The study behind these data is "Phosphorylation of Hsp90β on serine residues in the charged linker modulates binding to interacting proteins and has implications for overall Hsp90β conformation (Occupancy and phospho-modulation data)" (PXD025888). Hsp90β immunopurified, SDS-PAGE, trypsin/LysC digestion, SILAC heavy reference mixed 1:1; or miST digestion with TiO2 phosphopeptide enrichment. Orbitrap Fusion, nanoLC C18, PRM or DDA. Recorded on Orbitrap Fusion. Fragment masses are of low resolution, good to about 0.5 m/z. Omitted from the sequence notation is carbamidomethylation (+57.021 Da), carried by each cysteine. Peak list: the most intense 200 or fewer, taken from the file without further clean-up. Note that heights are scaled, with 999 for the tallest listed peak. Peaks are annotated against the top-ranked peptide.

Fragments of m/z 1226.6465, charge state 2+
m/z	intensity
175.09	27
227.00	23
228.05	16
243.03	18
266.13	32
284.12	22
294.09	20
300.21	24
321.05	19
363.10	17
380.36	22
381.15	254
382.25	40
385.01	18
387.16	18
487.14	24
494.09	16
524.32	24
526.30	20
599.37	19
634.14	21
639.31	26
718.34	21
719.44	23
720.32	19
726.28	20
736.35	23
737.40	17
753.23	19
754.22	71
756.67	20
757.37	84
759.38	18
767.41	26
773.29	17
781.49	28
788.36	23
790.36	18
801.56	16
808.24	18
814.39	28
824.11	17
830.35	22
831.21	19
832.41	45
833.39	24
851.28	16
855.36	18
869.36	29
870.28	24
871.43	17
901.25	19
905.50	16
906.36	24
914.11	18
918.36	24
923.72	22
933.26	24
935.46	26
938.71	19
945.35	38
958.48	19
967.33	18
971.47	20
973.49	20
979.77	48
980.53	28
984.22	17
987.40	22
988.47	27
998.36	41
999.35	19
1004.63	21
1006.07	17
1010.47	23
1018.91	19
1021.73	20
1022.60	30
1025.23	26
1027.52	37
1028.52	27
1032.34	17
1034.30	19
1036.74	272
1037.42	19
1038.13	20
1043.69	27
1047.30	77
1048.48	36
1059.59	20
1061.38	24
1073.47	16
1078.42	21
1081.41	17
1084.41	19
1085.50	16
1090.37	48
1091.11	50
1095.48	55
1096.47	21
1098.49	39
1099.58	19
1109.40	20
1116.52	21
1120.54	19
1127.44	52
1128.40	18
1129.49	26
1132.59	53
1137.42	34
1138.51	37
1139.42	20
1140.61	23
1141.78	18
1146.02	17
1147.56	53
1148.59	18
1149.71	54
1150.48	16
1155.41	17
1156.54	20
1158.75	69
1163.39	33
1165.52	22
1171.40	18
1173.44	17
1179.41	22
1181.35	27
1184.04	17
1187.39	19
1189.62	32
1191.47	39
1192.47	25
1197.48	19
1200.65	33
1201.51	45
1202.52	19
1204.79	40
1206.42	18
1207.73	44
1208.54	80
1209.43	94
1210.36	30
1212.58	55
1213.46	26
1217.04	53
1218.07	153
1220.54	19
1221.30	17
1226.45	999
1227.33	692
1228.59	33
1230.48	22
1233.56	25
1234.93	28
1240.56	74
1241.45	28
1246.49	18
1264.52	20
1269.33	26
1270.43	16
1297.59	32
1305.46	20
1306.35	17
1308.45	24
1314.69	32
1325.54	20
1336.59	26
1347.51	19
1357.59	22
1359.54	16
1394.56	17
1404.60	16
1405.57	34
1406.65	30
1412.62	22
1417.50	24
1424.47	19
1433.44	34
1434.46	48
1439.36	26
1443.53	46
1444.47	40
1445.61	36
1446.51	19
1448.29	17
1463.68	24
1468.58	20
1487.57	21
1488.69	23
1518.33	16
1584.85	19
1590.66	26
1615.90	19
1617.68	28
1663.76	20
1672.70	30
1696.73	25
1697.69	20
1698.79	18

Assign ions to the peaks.
284.12 y2 +EK[+8.0142], 381.15 y3 +P, 1098.49 y9, 1212.58 y11 +GG, 1022.60 y18^2+, 1158.75 y20^2+ +K[+8.0142]K[+8.0142], 524.32 b4, 639.31 b5 +D, 754.22 b6 +D, 869.36 b7 +D, 998.36 b8 +E, 1127.44 b9 +E, 1240.56 b10 +I, 1297.59 b11 +G, 1036.74 b18^2+, 266.13 y2-18, 363.10 y3-18, 718.34 y6-18, 851.28 b7-18, 1109.40 b9-18, 1336.59 b12-18, 1218.07 precursor-18^2+, 382.25 y3 isotope, 999.35 b8 isotope, 1099.58 y9 isotope, 1128.40 b9 isotope, 1213.46 y11 isotope, 1241.45 b10 isotope

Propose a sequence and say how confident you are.
K[+8.0142]K[+8.0142]K[+8.0142]DDDDEEIGGPK[+8.0142]EELIPEK[+8.0142], 99%

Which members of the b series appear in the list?
b4, b5, b6, b7, b8, b9, b10, b11 and b18.

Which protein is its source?
N-alpha-acetyltransferase 15, NatA auxiliary subunit (NAA15, Q9BXJ9), residues 626 to 646.

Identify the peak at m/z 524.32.
The peak at m/z 524.32 is the ion b4, which here means the first 4 residues (KKKD), charge 1+.